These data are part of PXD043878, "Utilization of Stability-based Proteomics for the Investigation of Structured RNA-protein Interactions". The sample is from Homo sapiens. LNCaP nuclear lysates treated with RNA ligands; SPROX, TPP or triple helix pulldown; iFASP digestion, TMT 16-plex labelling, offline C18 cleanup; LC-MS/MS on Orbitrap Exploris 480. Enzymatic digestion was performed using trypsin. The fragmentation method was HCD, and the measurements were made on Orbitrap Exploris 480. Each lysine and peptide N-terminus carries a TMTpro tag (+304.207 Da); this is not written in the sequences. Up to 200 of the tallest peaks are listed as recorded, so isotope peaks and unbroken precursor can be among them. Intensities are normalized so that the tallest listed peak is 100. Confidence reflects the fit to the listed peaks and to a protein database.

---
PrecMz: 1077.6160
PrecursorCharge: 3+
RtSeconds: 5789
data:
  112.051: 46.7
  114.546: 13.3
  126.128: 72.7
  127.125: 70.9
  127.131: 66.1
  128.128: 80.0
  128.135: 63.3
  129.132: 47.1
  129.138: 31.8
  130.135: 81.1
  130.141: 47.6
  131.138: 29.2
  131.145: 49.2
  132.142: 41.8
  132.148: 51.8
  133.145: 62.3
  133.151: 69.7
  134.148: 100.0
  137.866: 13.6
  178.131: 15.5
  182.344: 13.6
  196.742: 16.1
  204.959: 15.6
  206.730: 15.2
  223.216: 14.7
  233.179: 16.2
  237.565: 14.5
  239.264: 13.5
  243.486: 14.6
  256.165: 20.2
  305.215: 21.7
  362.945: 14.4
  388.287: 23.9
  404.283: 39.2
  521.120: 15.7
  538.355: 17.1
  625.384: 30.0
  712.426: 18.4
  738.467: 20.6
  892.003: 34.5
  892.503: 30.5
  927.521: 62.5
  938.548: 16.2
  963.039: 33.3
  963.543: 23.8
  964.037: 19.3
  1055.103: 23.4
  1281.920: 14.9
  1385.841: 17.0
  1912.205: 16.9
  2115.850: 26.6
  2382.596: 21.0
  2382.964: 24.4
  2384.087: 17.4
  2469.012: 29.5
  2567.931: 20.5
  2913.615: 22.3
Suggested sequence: VFPDKEVMLDAALALAAEISSK
Estimated probability: 90%
Elemental formula: C128[13C]21H247N27[15N]6O42S; Precursor error: -5.9 ppm; Intensity explained: 74%; Bonds covered: 10 of 21; Species: Homo sapiens; Observed mass: 3229.826 Da
Fragment annotation: tag reporter (134.148), tag reporter (130.135), tag reporter (128.128), tag reporter (126.128), tag reporter (127.125), tag reporter (133.151), tag reporter (127.131), tag reporter (128.135), b11^2 (927.521), tag reporter (133.145), tag reporter (132.148), tag reporter (131.145), tag reporter (130.141), tag reporter (129.132), tag reporter (132.142), b1 (404.283), b10^2 (892.003), b12^2 (963.039), tag reporter (129.138), b10^2 M+1 (892.503), y3 (625.384), tag reporter (131.138), b12^2 M+1 (963.543), b14^2 (1055.103), intact tag (305.215), y4 (738.467), int AAL (256.165), b12^2 M+2 (964.037), b7^2 (712.426), y2 (538.355), y6 (938.548)